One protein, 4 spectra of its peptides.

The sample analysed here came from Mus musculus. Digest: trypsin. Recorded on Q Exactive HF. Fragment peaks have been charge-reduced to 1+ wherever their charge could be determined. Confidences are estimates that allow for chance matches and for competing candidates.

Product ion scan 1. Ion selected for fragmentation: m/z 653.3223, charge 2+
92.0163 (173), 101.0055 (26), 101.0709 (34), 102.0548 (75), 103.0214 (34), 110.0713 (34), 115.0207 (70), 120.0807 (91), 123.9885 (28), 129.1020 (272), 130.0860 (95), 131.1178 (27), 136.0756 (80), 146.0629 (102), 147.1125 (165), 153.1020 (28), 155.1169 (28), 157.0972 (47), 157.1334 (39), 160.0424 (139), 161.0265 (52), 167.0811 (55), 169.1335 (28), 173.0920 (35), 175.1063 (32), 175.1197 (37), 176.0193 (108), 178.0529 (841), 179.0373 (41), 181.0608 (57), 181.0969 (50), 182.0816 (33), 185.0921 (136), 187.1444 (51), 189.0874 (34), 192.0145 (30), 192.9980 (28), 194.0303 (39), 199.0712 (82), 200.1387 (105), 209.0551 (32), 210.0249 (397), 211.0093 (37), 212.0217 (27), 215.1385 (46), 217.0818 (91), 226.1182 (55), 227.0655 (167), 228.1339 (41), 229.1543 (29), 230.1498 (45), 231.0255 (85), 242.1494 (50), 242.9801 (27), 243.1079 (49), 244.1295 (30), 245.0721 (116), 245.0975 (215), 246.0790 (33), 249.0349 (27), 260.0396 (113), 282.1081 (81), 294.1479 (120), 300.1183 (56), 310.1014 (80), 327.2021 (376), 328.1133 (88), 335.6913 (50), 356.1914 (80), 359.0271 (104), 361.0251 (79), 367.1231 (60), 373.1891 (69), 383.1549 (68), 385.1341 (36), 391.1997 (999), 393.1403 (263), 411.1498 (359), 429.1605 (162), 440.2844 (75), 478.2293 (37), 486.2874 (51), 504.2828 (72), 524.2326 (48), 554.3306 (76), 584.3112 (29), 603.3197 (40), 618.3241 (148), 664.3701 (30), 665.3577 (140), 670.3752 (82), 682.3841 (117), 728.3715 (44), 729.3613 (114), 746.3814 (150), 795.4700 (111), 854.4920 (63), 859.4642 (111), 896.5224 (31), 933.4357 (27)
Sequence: EDTTLQNLPM(+15.99)K
Certainty: very strong
Identified fragments:
391.1997	y3
327.2021	y3-CH4SO
129.1020	y1-H2O
227.0655	b2-H2O
147.1125	y1
429.1605	b4-H2O
746.3814	y6
618.3241	y5
294.1479	y2
682.3841	y6-CH4SO
245.0721	b2
729.3613	y6-NH3
795.4700	y7-CH4SO
859.4642	y7
130.0860	y1-NH3
217.0818	a2
328.1133	b3-H2O
356.1914	internal LQN
554.3306	y5-CH4SO
102.0548	a1
440.2844	y4-CH4SO
504.2828	y4
373.1891	y3-H2O
230.1498	y2-CH4SO
101.0709	immonium Q

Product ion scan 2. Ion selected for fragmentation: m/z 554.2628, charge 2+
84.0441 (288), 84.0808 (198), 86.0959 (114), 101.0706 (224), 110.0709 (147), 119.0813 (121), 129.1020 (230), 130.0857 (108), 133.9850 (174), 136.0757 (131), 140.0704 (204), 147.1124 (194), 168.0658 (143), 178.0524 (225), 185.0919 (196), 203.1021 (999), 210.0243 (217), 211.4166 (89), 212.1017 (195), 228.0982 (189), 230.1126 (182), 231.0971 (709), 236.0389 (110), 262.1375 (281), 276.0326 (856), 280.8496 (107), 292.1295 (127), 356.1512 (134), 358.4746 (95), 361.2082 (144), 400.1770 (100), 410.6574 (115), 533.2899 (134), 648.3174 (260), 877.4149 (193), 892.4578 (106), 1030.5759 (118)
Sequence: TETQDTAVDK
Certainty: very strong
Identified fragments:
203.1021	a2
231.0971	b2
84.0441	immonium E-H2O
262.1375	y2
648.3174	y6
129.1020	y1-H2O
101.0706	immonium Q
84.0808	immonium K-NH3
147.1124	y1
877.4149	y8
361.2082	y3
533.2899	y5
130.0857	y1-NH3

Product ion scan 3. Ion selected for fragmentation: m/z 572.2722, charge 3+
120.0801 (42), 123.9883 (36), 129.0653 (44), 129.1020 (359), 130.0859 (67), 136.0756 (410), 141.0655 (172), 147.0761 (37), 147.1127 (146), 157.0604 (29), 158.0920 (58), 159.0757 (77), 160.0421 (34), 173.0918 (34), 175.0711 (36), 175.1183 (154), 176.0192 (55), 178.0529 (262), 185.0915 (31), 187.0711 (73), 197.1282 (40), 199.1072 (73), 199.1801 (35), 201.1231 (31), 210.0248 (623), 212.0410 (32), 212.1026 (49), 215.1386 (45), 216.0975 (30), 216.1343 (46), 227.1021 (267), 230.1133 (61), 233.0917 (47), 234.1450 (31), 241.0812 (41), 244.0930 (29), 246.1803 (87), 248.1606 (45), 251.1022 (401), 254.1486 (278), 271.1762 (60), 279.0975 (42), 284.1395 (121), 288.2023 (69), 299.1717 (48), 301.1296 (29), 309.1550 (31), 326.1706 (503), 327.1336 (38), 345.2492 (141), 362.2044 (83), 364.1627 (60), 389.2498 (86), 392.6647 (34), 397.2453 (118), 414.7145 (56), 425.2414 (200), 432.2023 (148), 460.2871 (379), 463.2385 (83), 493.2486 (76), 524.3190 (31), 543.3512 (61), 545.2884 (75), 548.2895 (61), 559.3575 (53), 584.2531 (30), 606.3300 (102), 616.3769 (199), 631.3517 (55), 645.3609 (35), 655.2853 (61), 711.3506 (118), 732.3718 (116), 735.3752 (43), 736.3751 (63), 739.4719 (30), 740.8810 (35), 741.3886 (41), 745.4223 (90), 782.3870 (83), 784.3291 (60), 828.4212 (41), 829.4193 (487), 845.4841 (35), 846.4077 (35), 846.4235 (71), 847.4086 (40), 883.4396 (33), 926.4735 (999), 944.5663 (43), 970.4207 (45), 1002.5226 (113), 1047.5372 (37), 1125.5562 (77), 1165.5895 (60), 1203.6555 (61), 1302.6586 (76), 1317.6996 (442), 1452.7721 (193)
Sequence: ADPEHYGAEEGVATLR
Certainty: very strong
Identified fragments:
136.0756	immonium Y
460.2871	y4
616.3769	y6
175.1183	y1
1002.5226	y10
745.4223	y7
389.2498	y3
159.0757	a2
493.2486	y10-NH3 2+
1302.6586	y12
187.0711	b2
288.2023	y2
271.1762	y2-NH3
1165.5895	y11
158.0920	y1-NH3
559.3575	y5

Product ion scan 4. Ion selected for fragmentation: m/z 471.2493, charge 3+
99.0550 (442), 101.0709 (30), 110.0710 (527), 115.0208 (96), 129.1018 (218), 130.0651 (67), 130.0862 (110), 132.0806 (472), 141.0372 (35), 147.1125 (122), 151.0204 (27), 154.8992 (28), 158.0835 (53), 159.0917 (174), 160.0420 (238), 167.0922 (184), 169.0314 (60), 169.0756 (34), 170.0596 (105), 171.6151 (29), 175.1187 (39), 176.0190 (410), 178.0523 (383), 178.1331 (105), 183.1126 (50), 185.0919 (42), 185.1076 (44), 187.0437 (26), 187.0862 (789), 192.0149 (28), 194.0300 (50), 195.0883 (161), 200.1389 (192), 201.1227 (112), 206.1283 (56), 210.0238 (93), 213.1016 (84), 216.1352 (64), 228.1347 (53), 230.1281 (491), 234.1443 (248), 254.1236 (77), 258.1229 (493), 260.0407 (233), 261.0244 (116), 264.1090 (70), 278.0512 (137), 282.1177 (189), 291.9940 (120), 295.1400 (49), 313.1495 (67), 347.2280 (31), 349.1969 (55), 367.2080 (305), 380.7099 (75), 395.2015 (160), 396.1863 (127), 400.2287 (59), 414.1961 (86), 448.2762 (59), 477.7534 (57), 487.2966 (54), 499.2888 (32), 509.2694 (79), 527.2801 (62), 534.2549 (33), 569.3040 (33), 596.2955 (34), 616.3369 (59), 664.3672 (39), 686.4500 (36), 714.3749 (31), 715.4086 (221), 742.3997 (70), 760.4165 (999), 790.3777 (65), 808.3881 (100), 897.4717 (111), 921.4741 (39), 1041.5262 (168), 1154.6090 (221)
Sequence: AWLSGHPSQTISK
Certainty: very strong
Identified fragments:
760.4165	y7
110.0710	immonium H
258.1229	b2
230.1281	a2
234.1443	y2
1154.6090	y11
129.1018	y1-H2O
282.1177	internal SGH
159.0917	immonium W
1041.5262	y10
395.2015	internal LSGH
147.1125	y1
897.4717	y8
130.0862	y1-NH3
414.1961	internal PSQT
380.7099	y7 2+
264.1090	internal SGH-H2O
742.3997	y7-H2O
313.1495	internal PSQ
216.1352	y2-H2O
527.2801	internal PSQTI
448.2762	y4
477.7534	y9 2+
295.1400	internal PSQ-H2O
569.3040	y11-NH3 2+
347.2280	y3
101.0709	immonium Q

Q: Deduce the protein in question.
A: Acrosomal protein KIAA1210 (Kiaa1210, E9Q0C6).